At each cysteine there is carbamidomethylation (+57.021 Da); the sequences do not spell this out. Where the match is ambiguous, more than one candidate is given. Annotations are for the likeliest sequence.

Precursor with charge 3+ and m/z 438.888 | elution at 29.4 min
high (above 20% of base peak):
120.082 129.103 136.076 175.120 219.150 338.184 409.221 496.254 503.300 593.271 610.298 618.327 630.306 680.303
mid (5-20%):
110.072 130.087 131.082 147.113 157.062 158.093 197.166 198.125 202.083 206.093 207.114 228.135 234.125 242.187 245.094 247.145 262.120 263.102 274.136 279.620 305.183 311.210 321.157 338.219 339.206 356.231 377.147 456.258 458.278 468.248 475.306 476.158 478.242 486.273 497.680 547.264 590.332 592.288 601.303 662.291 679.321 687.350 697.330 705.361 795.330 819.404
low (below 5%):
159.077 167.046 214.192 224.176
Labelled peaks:
175.120: y(1)
338.184: y(2)
409.221: y(3)
496.254: y(4)
610.298: y(5)
697.330: y(6)
242.187: b(2)
356.231: b(3)
503.300: b(4)
618.327: b(5)
705.361: b(6)
819.404: b(7)
158.093: y(1)-NH3
321.157: y(2)-NH3
478.242: y(4)-H2O
592.288: y(5)-H2O
593.271: y(5)-NH3
679.321: y(6)-H2O
680.303: y(6)-NH3
795.330: y(7)-NH3
224.176: b(2)-H2O
338.219: b(3)-H2O
339.206: b(3)-NH3
486.273: b(4)-NH3
601.303: b(5)-NH3
687.350: b(6)-H2O
214.192: a(2)
475.306: a(4)
590.332: a(5)
131.082: internal SA-CO
159.077: internal SA
202.083: internal SN
228.135: internal IN
234.125: internal NF-CO
262.120: internal NF
263.102: internal FD
377.147: internal NFD
120.082: immonium F
136.076: immonium Y
Possible peptides: {"KINFDSNSAYR": "high, 99%"}
From protein: Succinate--CoA ligase [ADP-forming] subunit beta, mitochondrial (SUCLA2, Q9P2R7)
Protein positions: 274-284
Taxon: Homo sapiens
Measured neutral mass: 1313.642 Da

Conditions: Material from Homo sapiens was analysed. The data were collected using HCD fragmentation.